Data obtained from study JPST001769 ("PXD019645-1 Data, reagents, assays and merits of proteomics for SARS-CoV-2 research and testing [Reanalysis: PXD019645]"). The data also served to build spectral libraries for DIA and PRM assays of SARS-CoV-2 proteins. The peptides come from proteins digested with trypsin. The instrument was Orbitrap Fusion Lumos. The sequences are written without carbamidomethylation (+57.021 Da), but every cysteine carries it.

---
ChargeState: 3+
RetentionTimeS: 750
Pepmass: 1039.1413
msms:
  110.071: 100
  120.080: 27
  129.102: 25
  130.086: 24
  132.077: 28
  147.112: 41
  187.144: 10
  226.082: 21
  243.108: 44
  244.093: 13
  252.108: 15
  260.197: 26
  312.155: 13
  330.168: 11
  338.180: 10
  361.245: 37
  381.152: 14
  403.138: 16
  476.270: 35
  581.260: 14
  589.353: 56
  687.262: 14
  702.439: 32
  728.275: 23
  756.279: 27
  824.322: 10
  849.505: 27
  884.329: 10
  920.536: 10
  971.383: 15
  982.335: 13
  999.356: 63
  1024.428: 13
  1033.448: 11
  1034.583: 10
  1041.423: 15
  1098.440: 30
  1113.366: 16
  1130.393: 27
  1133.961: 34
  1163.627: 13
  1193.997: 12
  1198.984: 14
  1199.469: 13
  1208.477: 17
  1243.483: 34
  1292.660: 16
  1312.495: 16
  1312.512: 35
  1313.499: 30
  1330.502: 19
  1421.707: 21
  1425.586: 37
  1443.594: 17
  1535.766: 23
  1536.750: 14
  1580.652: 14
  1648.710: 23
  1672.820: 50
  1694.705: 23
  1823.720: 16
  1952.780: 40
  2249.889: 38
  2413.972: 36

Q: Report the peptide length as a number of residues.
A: 27 residues long.

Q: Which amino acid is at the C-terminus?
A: K, that is, lysine.

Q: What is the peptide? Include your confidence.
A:
1. NQCTDHGADMISIHNEEENAFILDTLK (confidence 0.99)

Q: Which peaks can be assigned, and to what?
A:
147.112	y1
260.197	y2
361.245	y3
476.270	y4
589.353	y5
702.439	y6
849.505	y7
920.536	y8
1034.583	y9
1163.627	y10
1292.660	y11
1421.707	y12
1535.766	y13
1672.820	y14
243.108	b2
403.138	b3
756.279	b6
884.329	b8
999.356	b9
1130.393	b10
1243.483	b11
1330.502	b12
1443.594	b13
1580.652	b14
1694.705	b15
1823.720	b16
1952.780	b17
1041.423	b18^2+
1098.440	b19^2+
1133.961	b20^2+
2413.972	b21
129.102	y1-H2O
130.086	y1-NH3
226.082	b2-NH3
982.335	b9-NH3
1113.366	b10-NH3
1312.512	b12-H2O
1313.499	b12-NH3
1425.586	b13-H2O
2249.889	b20-NH3
1198.984	b21-NH3^2+
728.275	a6
1033.448	prec-NH3^3+
244.093	internal NE
252.108	internal HN
312.155	internal LDT-H2O
330.168	internal LDT
338.180	internal SIH
381.152	internal HNE
110.071	H immonium
120.080	F immonium

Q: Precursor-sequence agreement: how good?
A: That is an error of -0.1 ppm, since the calculated m/z is 1039.1414.

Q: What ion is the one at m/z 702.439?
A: m/z 702.439: y6, the last 6 residues (ILDTLK), charge 1+.